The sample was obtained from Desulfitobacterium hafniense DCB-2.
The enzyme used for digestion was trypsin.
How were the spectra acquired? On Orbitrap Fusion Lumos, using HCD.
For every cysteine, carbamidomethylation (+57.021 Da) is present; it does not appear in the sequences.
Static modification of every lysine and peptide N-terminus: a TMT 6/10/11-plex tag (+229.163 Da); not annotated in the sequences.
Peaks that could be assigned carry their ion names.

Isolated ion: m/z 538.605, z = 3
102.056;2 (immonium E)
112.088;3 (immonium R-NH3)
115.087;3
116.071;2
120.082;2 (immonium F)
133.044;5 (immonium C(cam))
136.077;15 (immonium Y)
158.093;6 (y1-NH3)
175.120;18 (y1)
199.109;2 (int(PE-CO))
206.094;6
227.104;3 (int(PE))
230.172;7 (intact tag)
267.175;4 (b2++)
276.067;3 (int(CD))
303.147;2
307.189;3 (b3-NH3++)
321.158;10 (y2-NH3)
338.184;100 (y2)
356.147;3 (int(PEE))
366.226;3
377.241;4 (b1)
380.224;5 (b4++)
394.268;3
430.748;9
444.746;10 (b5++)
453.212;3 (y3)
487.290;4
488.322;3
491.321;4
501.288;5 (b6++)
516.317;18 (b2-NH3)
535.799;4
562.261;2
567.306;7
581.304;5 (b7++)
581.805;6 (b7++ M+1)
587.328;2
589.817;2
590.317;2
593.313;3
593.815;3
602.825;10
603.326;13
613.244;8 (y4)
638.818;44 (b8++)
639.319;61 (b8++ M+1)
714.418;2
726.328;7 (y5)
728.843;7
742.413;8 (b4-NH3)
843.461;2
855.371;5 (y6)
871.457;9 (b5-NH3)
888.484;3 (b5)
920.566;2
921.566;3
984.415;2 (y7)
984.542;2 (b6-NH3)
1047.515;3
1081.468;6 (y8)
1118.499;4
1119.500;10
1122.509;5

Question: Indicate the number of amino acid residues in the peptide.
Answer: Residue count: 10.

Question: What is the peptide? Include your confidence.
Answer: FRPEELCDYR
Confidence: confident

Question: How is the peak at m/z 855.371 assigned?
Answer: The peak at m/z 855.371 is assigned to y6, which represents the last 6 residues (ELCDYR), charge 1+.

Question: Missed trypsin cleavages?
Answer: Count: 0.